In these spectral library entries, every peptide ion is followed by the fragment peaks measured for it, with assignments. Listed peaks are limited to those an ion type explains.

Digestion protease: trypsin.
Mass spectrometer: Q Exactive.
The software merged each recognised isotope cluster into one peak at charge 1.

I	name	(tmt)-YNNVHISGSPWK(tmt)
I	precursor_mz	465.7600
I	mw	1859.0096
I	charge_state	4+
#Peak m/z|rel_int|Annotation
159.092|15.6|imm W
223.156|4.0|int(HI-28)
230.170|40.3|whole tag
251.150|5.8|int(HI)
376.276|100.0|y1
490.254|4.3|b2-17
507.276|7.8|b2
562.355|39.1|y2
593.325|7.1|a3
621.320|61.3|b3
692.393|23.8|a4
720.388|77.0|b4
829.451|12.3|a5
857.447|62.8|b5
970.530|9.1|b6
1039.553|4.9|b7-18
1057.563|5.4|b7
1096.573|4.6|b8-18
1114.584|10.9|b8
1183.606|7.7|b9-18
1201.618|4.2|b9
Probability correct: 99%